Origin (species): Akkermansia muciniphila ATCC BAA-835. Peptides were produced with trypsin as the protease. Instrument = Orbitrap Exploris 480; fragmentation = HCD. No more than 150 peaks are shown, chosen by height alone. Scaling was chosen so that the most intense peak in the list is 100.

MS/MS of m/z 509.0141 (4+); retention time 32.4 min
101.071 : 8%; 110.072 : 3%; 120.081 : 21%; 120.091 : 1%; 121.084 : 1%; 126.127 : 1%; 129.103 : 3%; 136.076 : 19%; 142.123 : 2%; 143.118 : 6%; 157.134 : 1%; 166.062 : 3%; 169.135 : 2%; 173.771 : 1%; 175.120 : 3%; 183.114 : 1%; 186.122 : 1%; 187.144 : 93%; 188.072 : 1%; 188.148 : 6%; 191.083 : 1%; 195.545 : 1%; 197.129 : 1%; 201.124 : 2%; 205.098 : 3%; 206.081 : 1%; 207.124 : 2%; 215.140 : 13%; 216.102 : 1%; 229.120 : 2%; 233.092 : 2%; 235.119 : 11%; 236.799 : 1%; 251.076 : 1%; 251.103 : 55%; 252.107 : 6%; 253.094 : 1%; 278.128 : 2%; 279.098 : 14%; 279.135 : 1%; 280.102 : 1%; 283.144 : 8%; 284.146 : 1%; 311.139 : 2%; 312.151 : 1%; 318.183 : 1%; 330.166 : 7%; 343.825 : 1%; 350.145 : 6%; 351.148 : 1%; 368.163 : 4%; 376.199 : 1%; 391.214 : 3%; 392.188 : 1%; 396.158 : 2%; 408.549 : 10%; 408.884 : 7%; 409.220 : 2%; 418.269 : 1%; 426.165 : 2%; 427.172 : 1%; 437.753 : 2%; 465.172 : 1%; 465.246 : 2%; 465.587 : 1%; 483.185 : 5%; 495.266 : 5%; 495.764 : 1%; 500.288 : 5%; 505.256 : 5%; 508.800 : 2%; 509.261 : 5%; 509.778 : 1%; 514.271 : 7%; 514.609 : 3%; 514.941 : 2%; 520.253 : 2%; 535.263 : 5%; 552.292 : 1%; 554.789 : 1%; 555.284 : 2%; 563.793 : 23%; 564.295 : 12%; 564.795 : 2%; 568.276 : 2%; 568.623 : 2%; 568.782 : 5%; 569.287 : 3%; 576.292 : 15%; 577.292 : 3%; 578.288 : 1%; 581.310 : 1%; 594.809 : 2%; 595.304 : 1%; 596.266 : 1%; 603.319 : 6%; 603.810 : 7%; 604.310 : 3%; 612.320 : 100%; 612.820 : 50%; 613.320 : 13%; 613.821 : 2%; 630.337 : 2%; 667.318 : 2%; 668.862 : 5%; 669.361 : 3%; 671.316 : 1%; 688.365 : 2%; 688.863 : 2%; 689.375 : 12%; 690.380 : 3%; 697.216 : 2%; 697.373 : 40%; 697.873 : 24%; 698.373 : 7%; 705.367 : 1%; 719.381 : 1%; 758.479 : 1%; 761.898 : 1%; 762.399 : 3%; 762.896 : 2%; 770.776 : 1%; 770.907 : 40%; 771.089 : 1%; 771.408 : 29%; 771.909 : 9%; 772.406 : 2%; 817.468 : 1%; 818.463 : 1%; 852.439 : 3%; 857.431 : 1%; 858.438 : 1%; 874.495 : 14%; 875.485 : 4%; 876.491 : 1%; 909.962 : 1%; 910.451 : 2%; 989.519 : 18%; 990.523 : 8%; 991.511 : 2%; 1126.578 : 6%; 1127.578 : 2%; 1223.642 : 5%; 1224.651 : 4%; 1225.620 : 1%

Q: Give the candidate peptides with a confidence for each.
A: TLDYFGLPHDGKIANLCR, 0.99

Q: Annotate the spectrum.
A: 110.072 -> immonium H, 120.081 -> immonium F, 121.084 -> immonium F+i, 136.076 -> immonium Y, 175.120 -> y1, 186.122 -> internal GK, 187.144 -> a2, 188.148 -> a2+i, 197.129 -> b2-18, 201.124 -> internal LD-28, 205.098 -> internal FG, 207.124 -> internal PH-28, 215.140 -> b2, 229.120 -> internal LD, 235.119 -> internal PH, 251.103 -> internal DY-28, 252.107 -> internal DY-28+i, 253.094 -> internal HD, 278.128 -> y2, 279.098 -> internal DY, 280.102 -> internal DY+i, 283.144 -> internal YF-28, 284.146 -> internal YF-28+i, 311.139 -> internal YF, 312.151 -> b3-18, 318.183 -> internal FGL, 330.166 -> b3, 350.145 -> internal PHD, 351.148 -> internal PHD+i, 368.163 -> internal YFG, 376.199 -> y10(3+), 391.214 -> y3, 408.549 -> y11(3+), 408.884 -> y11(3+)+i, 409.220 -> y11(3+)+2i, 426.165 -> internal DYF, 427.172 -> internal DYF+i, 437.753 -> y8(2+), 465.246 -> y13(3+), 483.185 -> internal DYFG, 495.266 -> y9(2+), 495.764 -> y9(2+)+i, 505.256 -> y4, 514.271 -> y14(3+), 514.609 -> y14(3+)+i, 514.941 -> y14(3+)+2i, 535.263 -> internal PHDGK, 554.789 -> y10-18(2+), 555.284 -> y10-17(2+), 563.793 -> y10(2+), 564.295 -> y10(2+)+i, 564.795 -> y10(2+)+2i, 568.623 -> y15(3+), 576.292 -> y5, 577.292 -> y5+i, 603.319 -> y11-18(2+), 603.810 -> y11-17(2+), 604.310 -> y11-17(2+)+i, 612.320 -> y11(2+), 612.820 -> y11(2+)+i, 613.320 -> y11(2+)+2i, 613.821 -> y11(2+)+3i, 668.862 -> y12(2+), 669.361 -> y12(2+)+i, 688.365 -> y13-18(2+), 688.863 -> y13-18(2+)+i, 689.375 -> y6, 690.380 -> y6+i, 697.373 -> y13(2+), 697.873 -> y13(2+)+i, 698.373 -> y13(2+)+2i, 761.898 -> y14-18(2+), 762.399 -> y14-17(2+), 762.896 -> y14-17(2+)+i, 770.907 -> y14(2+), 771.408 -> y14(2+)+i, 771.909 -> y14(2+)+2i, 772.406 -> y14(2+)+3i, 817.468 -> y7, 852.439 -> y15(2+), 874.495 -> y8, 909.962 -> y16(2+), 989.519 -> y9, 990.523 -> y9+i, 1126.578 -> y10, 1127.578 -> y10+i, 1223.642 -> y11, 1224.651 -> y11+i

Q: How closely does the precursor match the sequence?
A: Calculation gives m/z 509.0123, hence an error of +3.6 ppm.

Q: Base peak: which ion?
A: m/z 612.320 is identified as y11(2+), representing the last 11 residues (PHDGKIANLCR), charge 2+.

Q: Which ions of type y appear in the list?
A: y1, y2, y3, y4, y5, y6, y7, y8, y9, y10, y11, y12, y13, y14, y15 and y16.